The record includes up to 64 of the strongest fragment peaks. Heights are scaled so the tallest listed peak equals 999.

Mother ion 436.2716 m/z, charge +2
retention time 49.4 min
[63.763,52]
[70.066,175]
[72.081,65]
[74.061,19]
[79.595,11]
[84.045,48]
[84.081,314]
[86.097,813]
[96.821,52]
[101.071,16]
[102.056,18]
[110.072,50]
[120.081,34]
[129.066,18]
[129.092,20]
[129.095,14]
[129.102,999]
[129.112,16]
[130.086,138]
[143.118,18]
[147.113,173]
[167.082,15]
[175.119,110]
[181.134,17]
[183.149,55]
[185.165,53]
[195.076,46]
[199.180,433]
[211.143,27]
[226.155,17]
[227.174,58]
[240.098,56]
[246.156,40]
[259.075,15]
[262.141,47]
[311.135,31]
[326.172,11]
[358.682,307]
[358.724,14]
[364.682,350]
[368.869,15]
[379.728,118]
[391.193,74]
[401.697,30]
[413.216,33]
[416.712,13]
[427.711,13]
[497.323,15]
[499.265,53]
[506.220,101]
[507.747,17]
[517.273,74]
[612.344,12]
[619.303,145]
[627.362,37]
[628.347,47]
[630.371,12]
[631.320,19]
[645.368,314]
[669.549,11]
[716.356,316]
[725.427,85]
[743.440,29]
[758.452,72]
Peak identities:
- 147.11: y1+
- 262.14: y2+
- 645.37: y5+
- 758.45: y6+
- 379.73: y6++
- 227.17: b2+
- 497.32: b4+
- 725.43: b6+
- 129.10: y1-H2O+
- 130.09: y1-NH3+
- 627.36: y5-H2O+
- 628.35: y5-NH3+
- 199.18: a2+
- 499.27: internal-NRLD
- 84.08: immonium K-NH3
- 86.10: immonium L/I
- 129.11: immonium R
Hits:
* LINRLDK | 99%
Chemical formula: C38H70N12O11; Mass error: -0.1 ppm; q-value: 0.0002; Neutral mass: 870.529 Da; Residues the ladder does not order: N3-R4

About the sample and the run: Sample details: organism: Synechococcus; treatment: uninfected. Digestion was done with trypsin. Acquired on Q Exactive with HCD.